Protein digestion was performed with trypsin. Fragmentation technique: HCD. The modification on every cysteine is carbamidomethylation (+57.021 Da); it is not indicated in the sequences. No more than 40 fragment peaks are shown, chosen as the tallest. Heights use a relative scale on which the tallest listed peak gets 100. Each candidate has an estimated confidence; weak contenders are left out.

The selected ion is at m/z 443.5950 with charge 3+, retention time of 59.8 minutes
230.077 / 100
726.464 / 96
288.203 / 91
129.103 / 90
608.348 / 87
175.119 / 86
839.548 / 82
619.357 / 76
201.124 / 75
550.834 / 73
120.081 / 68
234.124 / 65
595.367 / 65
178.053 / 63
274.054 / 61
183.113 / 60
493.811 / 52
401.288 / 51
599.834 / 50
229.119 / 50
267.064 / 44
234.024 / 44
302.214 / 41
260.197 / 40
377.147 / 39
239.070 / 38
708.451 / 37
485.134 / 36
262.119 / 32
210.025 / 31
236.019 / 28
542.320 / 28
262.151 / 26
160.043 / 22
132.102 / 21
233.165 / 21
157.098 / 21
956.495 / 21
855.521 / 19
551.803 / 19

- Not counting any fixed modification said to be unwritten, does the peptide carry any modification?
  No, none to report.

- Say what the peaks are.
  imm. F = 120.081; y1 = 132.102; a2 = 201.124; b2 = 229.119; y2 = 260.197; internal-DNF = 377.147; y8++ = 493.811; y9-NH3++ = 542.320; y9++ = 550.834; y10-NH3++ = 599.834; y10++ = 608.348; y6 = 726.464; y7 = 839.548

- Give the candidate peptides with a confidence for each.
  LDNFINRPVKL
Confidence: 99%